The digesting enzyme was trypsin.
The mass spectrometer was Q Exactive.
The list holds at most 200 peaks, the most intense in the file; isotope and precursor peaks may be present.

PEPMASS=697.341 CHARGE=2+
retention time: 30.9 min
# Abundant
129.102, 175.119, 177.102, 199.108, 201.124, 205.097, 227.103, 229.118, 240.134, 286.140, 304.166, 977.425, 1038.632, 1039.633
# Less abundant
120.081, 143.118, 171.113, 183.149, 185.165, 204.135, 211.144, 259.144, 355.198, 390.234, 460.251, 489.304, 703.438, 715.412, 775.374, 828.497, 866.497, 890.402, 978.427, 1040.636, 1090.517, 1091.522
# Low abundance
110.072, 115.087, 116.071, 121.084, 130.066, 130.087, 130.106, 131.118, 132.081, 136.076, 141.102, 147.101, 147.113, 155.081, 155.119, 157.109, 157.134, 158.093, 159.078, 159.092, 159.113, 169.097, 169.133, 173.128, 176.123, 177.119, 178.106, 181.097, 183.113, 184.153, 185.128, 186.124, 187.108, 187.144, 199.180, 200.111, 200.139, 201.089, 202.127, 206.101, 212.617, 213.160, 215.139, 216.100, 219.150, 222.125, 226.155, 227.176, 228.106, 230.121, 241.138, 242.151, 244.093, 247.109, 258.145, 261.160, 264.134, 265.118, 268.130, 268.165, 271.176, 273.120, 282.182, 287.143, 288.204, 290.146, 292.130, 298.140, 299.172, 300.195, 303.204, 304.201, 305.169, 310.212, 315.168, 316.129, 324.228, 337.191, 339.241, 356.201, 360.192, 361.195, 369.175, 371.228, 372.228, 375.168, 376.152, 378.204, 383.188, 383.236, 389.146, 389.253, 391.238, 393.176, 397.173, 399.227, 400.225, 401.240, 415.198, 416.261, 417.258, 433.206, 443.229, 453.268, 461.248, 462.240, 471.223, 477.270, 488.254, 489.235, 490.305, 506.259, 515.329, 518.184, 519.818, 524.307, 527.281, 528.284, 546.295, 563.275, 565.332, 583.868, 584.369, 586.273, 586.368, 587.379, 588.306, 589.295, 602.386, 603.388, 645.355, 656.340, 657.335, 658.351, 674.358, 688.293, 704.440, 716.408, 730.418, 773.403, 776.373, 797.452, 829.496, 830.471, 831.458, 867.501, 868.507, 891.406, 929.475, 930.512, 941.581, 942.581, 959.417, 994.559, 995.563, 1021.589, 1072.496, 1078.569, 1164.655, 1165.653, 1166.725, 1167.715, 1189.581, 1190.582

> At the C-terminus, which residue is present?
R, arginine.

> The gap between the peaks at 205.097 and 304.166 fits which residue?
The distance between the peaks is 99.069, which fits the residue mass of valine (V), 99.068.

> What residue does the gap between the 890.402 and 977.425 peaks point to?
Observed difference: 87.023. Matching residue: serine (S). Residue mass: 87.032.

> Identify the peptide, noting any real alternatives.
GFVISDWQ[+0.9840]GIDR
Estimated confidence: probable
Runners-up: GFVISDWEGIDR - unlikely
More than one peptide fits the precursor and some of the fragments.

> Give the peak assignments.
286.140 internal GID | 205.097 b2 | 977.425 y8 | 304.166 b3 | 177.102 a2 | 175.119 y1 | 1090.517 y9 | 120.081 F immonium | 775.374 y6 | 978.427 y8 iso1 | 460.251 y4 | 1091.522 y9 iso1 | 890.402 y7 | 159.092 W immonium | 287.143 internal GID iso1 | 776.373 y6 iso1 | 589.295 y5 | 891.406 y7 iso1 | 1189.581 y10 | 206.101 b2 iso1 | 158.093 y1-NH3 | 305.169 b3 iso1 | 290.146 y2 | 443.229 y4-NH3 | 1190.582 y10 iso1 | 273.120 y2-NH3 | 178.106 a2 iso1 | 300.195 internal VIS | 282.182 internal VIS-H2O | 389.146 internal SDW | 959.417 y8-H2O | 121.084 F immonium iso1 | 157.109 y1-H2O | 176.123 y1 iso1

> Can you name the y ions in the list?
y1, y2, y4, y5, y6, y7, y8, y9 and y10.